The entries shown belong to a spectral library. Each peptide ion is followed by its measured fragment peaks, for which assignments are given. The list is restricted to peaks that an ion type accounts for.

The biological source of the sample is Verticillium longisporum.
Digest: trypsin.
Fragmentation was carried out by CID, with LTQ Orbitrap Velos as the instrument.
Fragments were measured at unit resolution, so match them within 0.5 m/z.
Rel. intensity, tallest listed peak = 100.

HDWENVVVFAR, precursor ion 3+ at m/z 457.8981
```
m/z 296.15 (I=22) <y5^2>;
m/z 345.79 (I=2) <y6^2>;
m/z 391.30 (I=59) <b6^2>;
m/z 393.21 (I=44) <y3>;
m/z 394.25 (I=11) <y3 isotope>;
m/z 439.18 (I=13) <b3>;
m/z 440.58 (I=78) <b7^2>;
m/z 490.47 (I=25) <b8^2>;
m/z 492.31 (I=100) <y4>;
m/z 493.44 (I=20) <y4 isotope>;
m/z 591.48 (I=50) <y5>;
m/z 592.44 (I=8) <y5 isotope>;
m/z 682.29 (I=20) <b5>;
m/z 683.22 (I=8) <b5 isotope>;
m/z 781.26 (I=39) <b6>;
m/z 782.30 (I=16) <b6 isotope>;
m/z 880.34 (I=8) <b7>;
m/z 881.27 (I=5) <b7 isotope>
```
How sure: high

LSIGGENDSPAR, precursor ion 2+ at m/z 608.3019
```
m/z 229.25 (I=2) <y2-NH3>;
m/z 296.18 (I=5) <b3-H2O>;
m/z 343.33 (I=21) <y3 or a4>;
m/z 430.44 (I=30) <y4>;
m/z 508.30 (I=100) <y10^2>;
m/z 545.59 (I=9) <y5>;
m/z 551.83 (I=16) <y11^2>;
m/z 599.22 (I=55) <precursor-H2O^2>;
m/z 653.41 (I=3) <b7-H2O>;
m/z 659.45 (I=21) <y6>;
m/z 786.28 (I=10) <b8>;
m/z 788.43 (I=12) <y7>;
m/z 845.38 (I=53) <y8>;
m/z 855.52 (I=3) <b9-H2O>;
m/z 856.41 (I=5) <b9-NH3>;
m/z 873.42 (I=5) <b9>;
m/z 884.46 (I=2) <y9-H2O>;
m/z 885.49 (I=2) <y9-NH3>;
m/z 902.43 (I=87) <y9>;
m/z 1015.50 (I=13) <y10>
```
How sure: high

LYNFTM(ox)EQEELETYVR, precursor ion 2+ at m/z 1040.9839
```
m/z 437.42 (I=32) <y3>;
m/z 538.43 (I=87) <y4 or b4>;
m/z 667.35 (I=56) <y5>;
m/z 668.46 (I=13) <y5 isotope>;
m/z 780.40 (I=41) <y6>;
m/z 786.36 (I=13) <b6>;
m/z 846.14 (I=17) <y13^2>;
m/z 891.49 (I=21) <y7-H2O>;
m/z 909.42 (I=40) <y7>;
m/z 910.37 (I=21) <y7 isotope>;
m/z 1020.51 (I=17) <y8-H2O>;
m/z 1166.70 (I=24) <y9>;
m/z 1167.63 (I=15) <y9 isotope>;
m/z 1172.48 (I=25) <b9>;
m/z 1295.66 (I=40) <y10>;
m/z 1296.63 (I=11) <y10 isotope>;
m/z 1301.60 (I=13) <b10>;
m/z 1396.57 (I=16) <b11-H2O>;
m/z 1397.61 (I=19) <b11-NH3>;
m/z 1414.54 (I=44) <b11>;
m/z 1442.72 (I=47) <y11>;
m/z 1443.65 (I=13) <y11 isotope>;
m/z 1525.83 (I=11) <b12-H2O or y12-H2O>;
m/z 1526.64 (I=12) <b12-NH3 or y12-NH3>;
m/z 1543.56 (I=100) <y12 or b12>;
m/z 1626.73 (I=14) <b13-H2O>;
m/z 1906.96 (I=30) <b15>;
m/z 1907.77 (I=16) <b15 isotope>
```
How sure: high

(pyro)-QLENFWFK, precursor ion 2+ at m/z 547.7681
```
m/z 294.27 (I=24) <y2>;
m/z 435.92 (I=30) <y6^2>;
m/z 480.45 (I=74) <y3>;
m/z 481.43 (I=9) <y3 isotope>;
m/z 492.47 (I=11) <y7^2>;
m/z 538.39 (I=100) <precursor-H2O^2>;
m/z 615.35 (I=28) <b5>;
m/z 627.42 (I=15) <y4>;
m/z 741.38 (I=22) <y5>;
m/z 784.46 (I=17) <b6-NH3>;
m/z 801.31 (I=11) <b6>;
m/z 948.29 (I=32) <b7>
```
How sure: high